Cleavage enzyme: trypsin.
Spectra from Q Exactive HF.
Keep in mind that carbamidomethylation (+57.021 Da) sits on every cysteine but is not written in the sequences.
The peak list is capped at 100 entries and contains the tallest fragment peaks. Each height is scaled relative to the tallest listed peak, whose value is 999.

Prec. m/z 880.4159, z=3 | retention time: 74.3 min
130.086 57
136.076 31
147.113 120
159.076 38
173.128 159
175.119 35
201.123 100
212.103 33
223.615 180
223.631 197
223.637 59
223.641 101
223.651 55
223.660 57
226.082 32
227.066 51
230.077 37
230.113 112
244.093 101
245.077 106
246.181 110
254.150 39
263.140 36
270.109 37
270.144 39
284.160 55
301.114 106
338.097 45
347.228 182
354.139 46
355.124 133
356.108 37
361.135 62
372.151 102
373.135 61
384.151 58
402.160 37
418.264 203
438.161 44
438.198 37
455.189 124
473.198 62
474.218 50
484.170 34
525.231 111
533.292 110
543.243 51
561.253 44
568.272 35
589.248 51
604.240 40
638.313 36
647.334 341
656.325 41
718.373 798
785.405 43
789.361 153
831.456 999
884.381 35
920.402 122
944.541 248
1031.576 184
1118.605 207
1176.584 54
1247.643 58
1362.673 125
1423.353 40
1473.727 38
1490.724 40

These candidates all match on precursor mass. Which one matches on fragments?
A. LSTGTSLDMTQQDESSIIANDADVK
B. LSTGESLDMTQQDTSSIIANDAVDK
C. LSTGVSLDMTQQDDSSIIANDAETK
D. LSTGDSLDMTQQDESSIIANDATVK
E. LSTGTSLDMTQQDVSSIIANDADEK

Answer: D
b and y ions matched to peaks: 3 for A, 2 for B, 2 for C, 19 for D and 2 for E.

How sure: near certain, 99%
Identified fragments:
m/z 130.09: y1-NH3
m/z 147.11: y1
m/z 159.08: internal-TG
m/z 173.13: a2
m/z 201.12: b2
m/z 212.10: internal-TQ-H2O
m/z 227.07: internal-DE-H2O
m/z 230.08: internal-ND
m/z 230.11: internal-TQ
m/z 244.09: internal-QD
m/z 245.08: internal-DE
m/z 246.18: y2
m/z 284.16: b3-H2O
m/z 301.11: internal-AND
m/z 347.23: y3
m/z 355.12: internal-QDE-H2O
m/z 361.14: internal-STGD
m/z 372.15: internal-QQD
m/z 373.14: internal-QDE
m/z 402.16: internal-NDAT
m/z 418.26: y4
m/z 473.20: internal-TQQD
m/z 474.22: b5
m/z 533.29: y5
m/z 543.24: b6-H2O
m/z 561.25: b6
m/z 647.33: y6
m/z 656.33: b7-H2O
m/z 718.37: y7
m/z 789.36: b8
m/z 831.46: y8
m/z 920.40: b9
m/z 944.54: y9
m/z 1031.58: y10
m/z 1118.61: y11
m/z 1247.64: y12
m/z 1362.67: y13
m/z 1490.72: y14